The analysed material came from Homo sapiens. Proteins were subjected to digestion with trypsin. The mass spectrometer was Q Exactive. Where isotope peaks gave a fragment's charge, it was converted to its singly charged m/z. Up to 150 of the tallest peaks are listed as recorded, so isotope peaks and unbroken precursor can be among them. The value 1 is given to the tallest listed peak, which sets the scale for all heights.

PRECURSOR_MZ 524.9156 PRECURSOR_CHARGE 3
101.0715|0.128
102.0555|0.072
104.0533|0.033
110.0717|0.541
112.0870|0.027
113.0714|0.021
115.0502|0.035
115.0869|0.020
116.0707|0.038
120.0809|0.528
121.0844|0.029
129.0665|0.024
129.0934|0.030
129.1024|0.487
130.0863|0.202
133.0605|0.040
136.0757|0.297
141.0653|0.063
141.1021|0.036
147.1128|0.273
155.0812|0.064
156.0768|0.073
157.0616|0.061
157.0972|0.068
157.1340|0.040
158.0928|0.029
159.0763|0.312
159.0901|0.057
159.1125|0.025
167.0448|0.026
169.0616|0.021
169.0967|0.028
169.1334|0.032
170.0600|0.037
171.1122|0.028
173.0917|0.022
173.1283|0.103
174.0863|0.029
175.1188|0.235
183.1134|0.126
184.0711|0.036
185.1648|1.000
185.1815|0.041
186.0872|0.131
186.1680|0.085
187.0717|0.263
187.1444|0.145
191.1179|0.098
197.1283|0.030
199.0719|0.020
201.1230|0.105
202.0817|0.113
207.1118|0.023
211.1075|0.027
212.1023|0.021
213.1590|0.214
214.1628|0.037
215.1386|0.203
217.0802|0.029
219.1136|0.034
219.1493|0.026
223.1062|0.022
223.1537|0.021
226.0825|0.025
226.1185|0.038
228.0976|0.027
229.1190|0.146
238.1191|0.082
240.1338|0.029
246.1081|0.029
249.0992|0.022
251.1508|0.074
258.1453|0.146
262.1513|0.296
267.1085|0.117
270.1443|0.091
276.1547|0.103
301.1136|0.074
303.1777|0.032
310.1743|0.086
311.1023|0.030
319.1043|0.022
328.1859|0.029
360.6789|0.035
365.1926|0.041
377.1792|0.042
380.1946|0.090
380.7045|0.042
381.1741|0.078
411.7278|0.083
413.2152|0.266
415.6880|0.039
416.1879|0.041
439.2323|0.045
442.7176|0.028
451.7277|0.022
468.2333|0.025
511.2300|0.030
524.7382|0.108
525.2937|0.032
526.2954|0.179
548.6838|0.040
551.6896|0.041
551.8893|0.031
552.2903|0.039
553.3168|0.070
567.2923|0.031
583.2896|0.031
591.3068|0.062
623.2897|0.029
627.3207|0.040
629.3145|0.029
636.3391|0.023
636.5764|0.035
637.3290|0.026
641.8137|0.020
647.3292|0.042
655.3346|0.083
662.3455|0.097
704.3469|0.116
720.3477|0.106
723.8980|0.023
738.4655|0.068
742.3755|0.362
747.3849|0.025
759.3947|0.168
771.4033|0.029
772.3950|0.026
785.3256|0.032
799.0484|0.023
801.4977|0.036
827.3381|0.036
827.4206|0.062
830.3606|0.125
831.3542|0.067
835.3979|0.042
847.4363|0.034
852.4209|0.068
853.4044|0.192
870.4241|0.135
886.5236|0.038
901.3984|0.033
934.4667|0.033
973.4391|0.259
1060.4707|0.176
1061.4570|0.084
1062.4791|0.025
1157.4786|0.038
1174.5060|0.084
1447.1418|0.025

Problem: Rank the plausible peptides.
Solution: VLDANSCQSELHEK (almost certain, 99%)

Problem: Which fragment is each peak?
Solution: 147.1128 (y1), 276.1547 (y2), 413.2152 (y3), 207.1118 (y3 2+), 655.3346 (y5), 742.3755 (y6), 870.4241 (y7), 973.4391 (y8), 1060.4707 (y9), 1174.5060 (y10), 623.2897 (y11 2+), 213.1590 (b2), 328.1859 (b3), 129.1024 (y1-H2O), 130.0863 (y1-NH3), 258.1453 (y2-H2O), 637.3290 (y5-H2O), 852.4209 (y7-H2O), 853.4044 (y7-NH3), 1157.4786 (y10-NH3), 310.1743 (b3-H2O), 185.1648 (a2), 301.1136 (internal DAN), 319.1043 (internal SCQ), 380.1946 (internal ELH), 101.0715 (Q immonium), 102.0555 (E immonium), 110.0717 (H immonium), 186.1680 (a2 isotope), 214.1628 (b2 isotope)

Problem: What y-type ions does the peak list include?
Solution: y1, y2, y3, y5, y6, y7, y8, y9, y10 and y11.

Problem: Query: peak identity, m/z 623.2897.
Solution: m/z 623.2897 is y11 2+: the last 11 residues (ANSCQSELHEK), charge 2+.

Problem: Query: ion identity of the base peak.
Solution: The peak at m/z 185.1648 is the ion a2, which here means the first 2 residues (VL), charge 1+, minus CO.

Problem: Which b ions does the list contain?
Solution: b2 and b3.